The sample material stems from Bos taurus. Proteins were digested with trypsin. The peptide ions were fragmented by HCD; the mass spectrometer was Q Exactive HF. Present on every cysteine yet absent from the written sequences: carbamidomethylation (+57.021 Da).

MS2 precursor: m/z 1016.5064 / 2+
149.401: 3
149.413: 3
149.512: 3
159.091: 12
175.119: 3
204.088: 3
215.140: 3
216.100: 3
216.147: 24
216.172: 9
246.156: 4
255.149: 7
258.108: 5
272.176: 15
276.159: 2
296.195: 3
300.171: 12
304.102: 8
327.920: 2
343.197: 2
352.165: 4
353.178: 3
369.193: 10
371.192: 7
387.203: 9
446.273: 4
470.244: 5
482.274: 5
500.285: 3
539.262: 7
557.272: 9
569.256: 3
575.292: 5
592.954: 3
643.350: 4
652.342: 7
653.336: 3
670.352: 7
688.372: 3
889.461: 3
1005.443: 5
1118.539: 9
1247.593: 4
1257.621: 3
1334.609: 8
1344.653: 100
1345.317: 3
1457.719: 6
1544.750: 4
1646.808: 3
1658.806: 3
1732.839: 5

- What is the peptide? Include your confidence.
  WLSTSIPETQWQESLAR
P(correct): 99%
Close rivals: none close

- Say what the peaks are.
  175.119 → y1 +R
246.156 → y2 +A
446.273 → y4 +SL
889.461 → y7 +WQE
1118.539 → y9 +TQ
1247.593 → y10 +E
1344.653 → y11 +P
1544.750 → y13 +SI
1732.839 → y15 +ST
300.171 → b2 +WL
387.203 → b3 +S
575.292 → b5 +TS
688.372 → b6 +I
1457.719 → b12
369.193 → b3-H2O
470.244 → b4-H2O
557.272 → b5-H2O
670.352 → b6-H2O
272.176 → a2
258.108 → int. QE
159.091 → imm(W)